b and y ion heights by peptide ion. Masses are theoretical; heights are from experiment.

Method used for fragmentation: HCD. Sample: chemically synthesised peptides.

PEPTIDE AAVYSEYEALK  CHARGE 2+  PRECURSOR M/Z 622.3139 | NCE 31
  143.081: I = 29 [b(2)]
  147.113: I = 14 [y(1)]
  242.150: I = 44 [b(3)]
  260.197: I = 8 [y(2)]
  331.234: I = 12 [y(3)]
  405.213: I = 3 [b(4)]
  460.277: I = 7 [y(4)]
  501.743: I = 6 [y(8)++]
  551.277: I = 1 [y(9)++]
  623.340: I = 17 [y(5)]
  752.383: I = 17 [y(6)]
  839.415: I = 98 [y(7)]
  1002.478: I = 100 [y(8)]
  1101.546: I = 19 [y(9)]

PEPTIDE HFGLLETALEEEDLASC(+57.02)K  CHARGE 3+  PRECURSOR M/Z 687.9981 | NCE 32
  147.113: I = 37 [y(1)]
  285.135: I = 13 [b(2)]
  307.143: I = 33 [y(2)]
  394.175: I = 82 [y(3)]
  399.711: I = 16 [b(7)++]
  435.229: I = 9 [b(8)++]
  455.240: I = 29 [b(4)]
  465.213: I = 63 [y(4)]
  568.324: I = 41 [b(5)]
  578.297: I = 30 [y(5)]
  597.271: I = 9 [y(10)++]
  693.324: I = 45 [y(6)]
  697.367: I = 41 [b(6)]
  798.414: I = 37 [b(7)]
  822.366: I = 39 [y(7)]
  869.452: I = 100 [b(8)]
  951.409: I = 61 [y(8)]
  982.536: I = 39 [b(9)]
  1080.451: I = 66 [y(9)]
  1111.578: I = 22 [b(10)]
  1193.535: I = 17 [y(10)]
  1484.690: I = 7 [b(13)]

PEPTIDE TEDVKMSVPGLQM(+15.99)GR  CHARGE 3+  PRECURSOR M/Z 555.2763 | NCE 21
  231.098: I = 7 [b(2)]
  379.176: I = 3 [y(3)]
  387.700: I = 100 [y(7)++]
  437.234: I = 3 [y(8)++]
  445.193: I = 3 [b(4)]
  445.718: I = 3 [b(8)++]
  507.234: I = 9 [y(4)]
  546.270: I = 3 [y(10)++]
  659.852: I = 2 [y(12)++]
  677.340: I = 7 [y(6)]
  717.366: I = 14 [y(13)++]
  774.393: I = 23 [y(7)]
  791.360: I = 5 [b(7)]
  890.429: I = 28 [b(8)]
  1044.503: I = 2 [b(10)]

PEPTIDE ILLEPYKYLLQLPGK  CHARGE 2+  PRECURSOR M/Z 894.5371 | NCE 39
  147.113: I = 15 [y(1)]
  204.134: I = 34 [y(2)]
  227.175: I = 82 [b(2)]
  301.187: I = 100 [y(3)]
  340.259: I = 11 [b(3)]
  414.271: I = 12 [y(4)]
  469.302: I = 4 [b(4)]
  542.330: I = 3 [y(5)]
  655.414: I = 4 [y(6)]
  660.390: I = 3 [y(11)++]
  768.498: I = 4 [y(7)]
  931.561: I = 6 [y(8)]
  1020.576: I = 13 [b(8)]
  1059.656: I = 3 [y(9)]
  1133.661: I = 8 [b(9)]
  1246.745: I = 2 [b(10)]
  1319.772: I = 4 [y(11)]
  1374.803: I = 2 [b(11)]

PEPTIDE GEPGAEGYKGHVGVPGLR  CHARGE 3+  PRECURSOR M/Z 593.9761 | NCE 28
  175.119: I = 8 [y(1)]
  187.071: I = 25 [b(2)]
  412.183: I = 4 [b(5)]
  442.277: I = 29 [y(4)]
  598.367: I = 33 [y(6)]
  620.352: I = 29 [y(12)++]
  684.873: I = 17 [y(13)++]
  697.436: I = 12 [y(7)]
  720.391: I = 25 [y(14)++]
  748.902: I = 58 [y(15)++]
  797.428: I = 100 [y(16)++]
  891.516: I = 8 [y(9)]

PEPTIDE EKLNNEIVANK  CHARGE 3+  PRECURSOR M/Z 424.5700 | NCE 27
  147.113: I = 7 [y(1)]
  216.134: I = 6 [y(4)++]
  261.156: I = 25 [y(2)]
  272.676: I = 2 [y(5)++]
  332.193: I = 44 [y(3)]
  364.682: I = 2 [b(6)++]
  371.229: I = 2 [b(3)]
  431.261: I = 100 [y(4)]
  485.272: I = 2 [b(4)]
  544.345: I = 37 [y(5)]
  599.315: I = 5 [b(5)]
  673.388: I = 3 [y(6)]
  728.357: I = 16 [b(6)]
  841.441: I = 2 [b(7)]

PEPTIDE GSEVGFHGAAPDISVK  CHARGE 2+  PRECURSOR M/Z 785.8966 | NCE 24
  147.113: I = 25 [y(1)]
  333.213: I = 50 [y(3)]
  446.297: I = 75 [y(4)]
  497.769: I = 25 [y(10)++]
  599.814: I = 75 [y(12)++]
  649.349: I = 75 [y(13)++]
  658.377: I = 50 [y(6)]
  714.321: I = 75 [b(7)]
  729.414: I = 25 [y(7)]
  842.379: I = 25 [b(9)]
  857.473: I = 100 [y(9)]
  913.416: I = 50 [b(10)]
  994.532: I = 75 [y(10)]
  1125.496: I = 75 [b(12)]
  1198.621: I = 25 [y(12)]

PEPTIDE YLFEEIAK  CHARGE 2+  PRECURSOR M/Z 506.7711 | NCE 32
  147.113: I = 4 [y(1)]
  218.150: I = 12 [y(2)]
  277.155: I = 16 [b(2)]
  331.234: I = 9 [y(3)]
  368.697: I = 2 [y(6)++]
  460.277: I = 11 [y(4)]
  589.319: I = 16 [y(5)]
  736.388: I = 100 [y(6)]
  849.472: I = 22 [y(7)]

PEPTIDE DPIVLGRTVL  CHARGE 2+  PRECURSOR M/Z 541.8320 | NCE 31
  132.102: I = 4 [y(1)]
  213.087: I = 29 [b(2)]
  231.170: I = 1 [y(2)]
  326.171: I = 67 [b(3)]
  376.227: I = 2 [b(7)++]
  425.239: I = 29 [b(4)]
  426.751: I = 6 [b(8)++]
  484.319: I = 7 [y(9)++]
  488.319: I = 3 [y(4)]
  538.324: I = 7 [b(5)]
  545.341: I = 58 [y(5)]
  658.425: I = 100 [y(6)]
  757.493: I = 84 [y(7)]
  852.494: I = 5 [b(8)]
  870.577: I = 20 [y(8)]
  951.562: I = 3 [b(9)]

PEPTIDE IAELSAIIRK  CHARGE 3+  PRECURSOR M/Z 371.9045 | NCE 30
  147.113: I = 13 [y(1)]
  185.128: I = 15 [b(2)]
  265.195: I = 4 [y(4)++]
  300.713: I = 5 [y(5)++]
  303.214: I = 8 [y(2)]
  314.171: I = 10 [b(3)]
  344.229: I = 13 [y(6)++]
  400.771: I = 19 [y(7)++]
  416.298: I = 30 [y(3)]
  465.293: I = 5 [y(8)++]
  500.811: I = 13 [y(9)++]
  529.382: I = 32 [y(4)]
  600.419: I = 37 [y(5)]
  687.451: I = 100 [y(6)]
  800.535: I = 39 [y(7)]

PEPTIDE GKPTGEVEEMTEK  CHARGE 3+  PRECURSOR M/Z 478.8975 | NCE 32
  147.113: I = 29 [y(1)]
  186.124: I = 35 [b(2)]
  254.625: I = 3 [y(4)++]
  276.155: I = 24 [y(2)]
  285.648: I = 4 [b(6)++]
  377.203: I = 54 [y(3)]
  384.224: I = 5 [b(4)]
  433.202: I = 3 [y(7)++]
  441.246: I = 9 [b(5)]
  508.244: I = 48 [y(4)]
  570.288: I = 81 [b(6)]
  637.286: I = 76 [y(5)]
  669.357: I = 28 [b(7)]
  766.329: I = 100 [y(6)]
  798.399: I = 7 [b(8)]
  865.397: I = 14 [y(7)]
  927.442: I = 4 [b(9)]
  1051.461: I = 5 [y(9)]
  1152.509: I = 2 [y(10)]

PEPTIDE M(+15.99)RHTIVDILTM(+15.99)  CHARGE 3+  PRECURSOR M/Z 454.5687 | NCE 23
  166.053: I = 68 [y(1)]
  267.101: I = 57 [y(2)]
  271.629: I = 2 [b(4)++]
  328.171: I = 6 [b(5)++]
  377.705: I = 4 [b(6)++]
  380.185: I = 2 [y(3)]
  435.219: I = 90 [b(7)++]
  441.203: I = 3 [b(3)]
  491.761: I = 100 [b(8)++]
  542.250: I = 2 [b(4)]
  548.303: I = 46 [b(9)++]
  598.826: I = 25 [b(10)++]
  655.334: I = 4 [b(5)]
  754.403: I = 3 [b(6)]
  869.430: I = 11 [b(7)]
  982.514: I = 11 [b(8)]
  1095.598: I = 1 [b(9)]

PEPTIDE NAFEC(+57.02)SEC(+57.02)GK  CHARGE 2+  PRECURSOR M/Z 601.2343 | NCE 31
  147.113: I = 3 [y(1)]
  186.087: I = 49 [b(2)]
  204.134: I = 9 [y(2)]
  333.156: I = 36 [b(3)]
  364.165: I = 32 [y(3)]
  370.639: I = 5 [y(6)++]
  435.160: I = 2 [y(7)++]
  462.198: I = 3 [b(4)]
  493.208: I = 10 [y(4)]
  508.694: I = 15 [y(8)++]
  544.213: I = 2 [y(9)++]
  580.240: I = 32 [y(5)]
  740.270: I = 79 [y(6)]
  869.313: I = 89 [y(7)]
  1016.381: I = 100 [y(8)]
  1087.418: I = 5 [y(9)]